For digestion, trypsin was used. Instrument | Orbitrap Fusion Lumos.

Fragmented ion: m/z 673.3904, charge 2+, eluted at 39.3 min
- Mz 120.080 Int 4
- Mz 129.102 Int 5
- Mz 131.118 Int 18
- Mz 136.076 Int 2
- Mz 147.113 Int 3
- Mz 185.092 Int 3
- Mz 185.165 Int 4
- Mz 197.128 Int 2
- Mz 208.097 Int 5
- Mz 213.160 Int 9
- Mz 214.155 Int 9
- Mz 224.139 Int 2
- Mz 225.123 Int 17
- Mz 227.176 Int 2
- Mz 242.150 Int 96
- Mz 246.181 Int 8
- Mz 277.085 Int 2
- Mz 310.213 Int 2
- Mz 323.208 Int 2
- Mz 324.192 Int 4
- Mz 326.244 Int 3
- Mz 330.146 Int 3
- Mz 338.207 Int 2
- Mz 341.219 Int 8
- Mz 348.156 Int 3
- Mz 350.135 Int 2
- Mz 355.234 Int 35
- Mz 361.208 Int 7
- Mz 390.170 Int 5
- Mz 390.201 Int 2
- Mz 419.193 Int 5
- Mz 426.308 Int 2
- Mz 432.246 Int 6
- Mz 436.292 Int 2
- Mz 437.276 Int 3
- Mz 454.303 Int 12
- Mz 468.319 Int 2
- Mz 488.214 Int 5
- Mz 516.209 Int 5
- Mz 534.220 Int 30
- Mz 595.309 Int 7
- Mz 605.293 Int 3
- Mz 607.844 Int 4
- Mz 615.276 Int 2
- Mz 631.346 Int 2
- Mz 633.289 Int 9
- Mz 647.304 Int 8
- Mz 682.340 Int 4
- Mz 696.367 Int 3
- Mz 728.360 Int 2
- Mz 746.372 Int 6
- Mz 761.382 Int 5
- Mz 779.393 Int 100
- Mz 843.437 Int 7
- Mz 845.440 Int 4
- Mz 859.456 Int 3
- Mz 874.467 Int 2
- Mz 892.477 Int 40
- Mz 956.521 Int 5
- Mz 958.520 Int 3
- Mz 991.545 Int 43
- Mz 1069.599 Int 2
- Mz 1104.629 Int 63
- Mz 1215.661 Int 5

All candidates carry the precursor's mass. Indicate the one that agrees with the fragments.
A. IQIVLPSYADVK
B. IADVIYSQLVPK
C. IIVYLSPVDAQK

Final answer: A, IQIVLPSYADVK.

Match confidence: 0.99
Ions assigned:
mz,ion
147.113,y1+
246.181,y2+
361.208,y3+
432.246,y4+
595.309,y5+
682.340,y6+
779.393,y7+
390.201,y7++
892.477,y8+
991.545,y9+
1104.629,y10+
242.150,b2+
355.234,b3+
454.303,b4+
129.102,y1-H2O+
761.382,y7-H2O+
874.467,y8-H2O+
1215.661,y11-NH3+
607.844,y11-H2O++
224.139,b2-H2O+
225.123,b2-NH3+
338.207,b3-NH3+
436.292,b4-H2O+
437.276,b4-NH3+
214.155,a2+
426.308,a4+
185.092,int. PS
185.165,int. IV-CO
213.160,int. IV
310.213,int. VLP
326.244,int. IVL
330.146,int. PSY-H2O
341.219,int. QIV
348.156,int. PSY
350.135,int. YAD
419.193,int. PSYA
534.220,int. PSYAD
633.289,int. PSYADV
136.076,imm. Y
Probably co-isolated: M(ox)ELLFSYGTLR, charge 2, m/z 673.34; its peaks: b2+ 277.085, b3+ 390.170, y6+ 696.367, y7+ 843.437, y8+ 956.521, y9+ 1069.599